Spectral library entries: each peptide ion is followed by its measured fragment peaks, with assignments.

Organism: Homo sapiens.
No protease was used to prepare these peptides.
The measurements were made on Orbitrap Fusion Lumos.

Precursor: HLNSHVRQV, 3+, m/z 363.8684
110.072/100 imm(H)
183.113/6
223.156/21 a2
228.135/7 y2-18
239.151/7
251.151/25 b2
303.179/6
315.512/6
324.843/5
347.184/16 b3-18
385.221/8 y3-17
402.247/45 y3
424.232/6 a4
434.216/14 b4-18
452.227/16 b4
484.289/5 y4-17
501.316/68 y4
539.307/11
543.280/7
544.264/5
561.291/55 a5
589.286/20 b5
638.376/31 y5
707.397/8 y6-18
725.408/26 y6
740.383/8
822.425/6 y7-17
827.429/10 b7-17
839.451/21 y7
844.456/13 b7
850.420/5
853.467/11
862.467/17
945.505/25
952.535/10 y8
973.497/18
990.526/78
1043.588/6
1072.569/5
1089.594/36 p
How sure: almost certain, 99%